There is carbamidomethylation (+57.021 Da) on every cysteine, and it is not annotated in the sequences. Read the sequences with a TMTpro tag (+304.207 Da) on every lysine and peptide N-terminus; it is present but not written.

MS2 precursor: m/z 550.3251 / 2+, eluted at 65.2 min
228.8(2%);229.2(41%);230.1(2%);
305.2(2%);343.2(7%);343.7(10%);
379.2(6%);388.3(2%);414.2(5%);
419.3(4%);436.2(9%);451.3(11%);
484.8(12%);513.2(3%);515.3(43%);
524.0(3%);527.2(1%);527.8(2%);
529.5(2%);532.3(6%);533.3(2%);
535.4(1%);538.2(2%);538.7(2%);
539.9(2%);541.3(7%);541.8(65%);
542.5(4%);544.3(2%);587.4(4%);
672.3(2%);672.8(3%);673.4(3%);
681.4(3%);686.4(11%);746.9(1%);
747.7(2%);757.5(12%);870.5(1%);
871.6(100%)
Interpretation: NPAVANPL
Est. probability: 99%
Could also be: none close
Backbone bonds with an ion: 5 of 7
Protein match: Catalase-peroxidase (katG, A0A291Q0V3)
Protein positions: 52-59
Taxon: Streptomyces formicae
Termini: one end was not made by the enzyme
Peak identities:
871.6,b6+
229.2,y2+
757.5,b5+
686.4,b4+
343.2,y3+
541.3,precursor-H2O++
414.2,y4+
587.4,b3+
419.3,b1+
681.4,y7+
513.2,y5+

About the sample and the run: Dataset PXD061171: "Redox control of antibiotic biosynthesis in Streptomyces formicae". This sample is of Streptomyces formicae origin. Recorded for this sample: material: whole-cell biomass; medium: SFM agar; time: 5 days growth. Protease used: trypsin. Instrument: Orbitrap Eclipse (fragmentation by CID). Fragments were measured at unit resolution, so match them within 0.5 m/z.